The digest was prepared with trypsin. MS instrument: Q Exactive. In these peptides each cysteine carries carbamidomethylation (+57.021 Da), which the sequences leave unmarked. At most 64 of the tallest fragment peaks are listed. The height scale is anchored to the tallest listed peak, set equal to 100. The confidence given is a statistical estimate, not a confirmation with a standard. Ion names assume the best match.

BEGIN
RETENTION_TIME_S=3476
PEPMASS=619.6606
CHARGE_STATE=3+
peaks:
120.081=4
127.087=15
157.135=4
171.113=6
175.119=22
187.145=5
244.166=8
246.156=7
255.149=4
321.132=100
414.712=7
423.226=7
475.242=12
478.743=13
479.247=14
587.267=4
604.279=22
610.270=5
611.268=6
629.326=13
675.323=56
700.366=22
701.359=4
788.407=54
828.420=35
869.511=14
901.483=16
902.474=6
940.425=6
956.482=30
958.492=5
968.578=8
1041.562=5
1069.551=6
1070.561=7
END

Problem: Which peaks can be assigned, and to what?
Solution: 675.323 y5, 788.407 y6, 828.420 b7, 956.482 b8, 604.279 y4, 700.366 b6, 175.119 y1, 901.483 y7, 479.247 b8++ iso1, 629.326 b5, 478.743 b8++, 475.242 y3, 1070.561 b9 iso1, 414.712 b7++, 1069.551 b9, 187.145 a2

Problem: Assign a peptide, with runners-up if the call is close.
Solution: TLREEAQQLLAEYHR
Estimated confidence: firm, 99%
Could also be: none found

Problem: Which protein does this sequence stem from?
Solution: ATP synthase subunit b 2 (atpF2, Q2YMC4), residues 47 to 61.

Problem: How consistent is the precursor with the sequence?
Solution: theoretical_mz=619.6586; error=+3.2 ppm.

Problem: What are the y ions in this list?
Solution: y1, y3, y4, y5, y6 and y7.